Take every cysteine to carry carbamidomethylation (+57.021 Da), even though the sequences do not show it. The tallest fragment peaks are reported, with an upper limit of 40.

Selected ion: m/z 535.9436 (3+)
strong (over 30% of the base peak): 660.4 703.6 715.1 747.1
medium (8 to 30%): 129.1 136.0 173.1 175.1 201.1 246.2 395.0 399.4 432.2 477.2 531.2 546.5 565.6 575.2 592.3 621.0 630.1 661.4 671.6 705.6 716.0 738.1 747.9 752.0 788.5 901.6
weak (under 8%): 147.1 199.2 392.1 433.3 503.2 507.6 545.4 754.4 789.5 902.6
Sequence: LSM(ox)EDLLKEVGEAR, 99%
Modified residues: oxidation on M3 | Molecular formula: C67H116N18O25S | Precursor mass error: +0.6 ppm | Cleavages seen: 12 of 13 | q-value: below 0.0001 | Protein match: Delta-aminolevulinic acid dehydratase (PBGS, S8F7E9) | Position in protein: 372-385 | Protein's organism: Toxoplasma gondii | Order not shown by the fragments: G11-E12
Fragment matches: 173.1 (a2); 175.1 (y1); 201.1 (b2); 246.2 (y2); 395.0 (y7²⁺); 432.2 (y4); 433.3 (y4 13C); 477.2 (b4); 531.2 (y5); 565.6 (y10²⁺); 592.3 (b5); 621.0 (y11-H2O²⁺); 630.1 (y11²⁺); 660.4 (y6); 661.4 (y6 13C); 703.6 (y12²⁺); 738.1 (y13-H2O²⁺); 747.1 (y13²⁺); 788.5 (y7); 789.5 (y7 13C); 901.6 (y8); 902.6 (y8 13C)

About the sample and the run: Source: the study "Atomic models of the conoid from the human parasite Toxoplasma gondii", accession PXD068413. The sample was prepared from Toxoplasma gondii. Protease used: trypsin. The instrument in this experiment was Orbitrap Eclipse. Fragment tolerance: 0.5 m/z.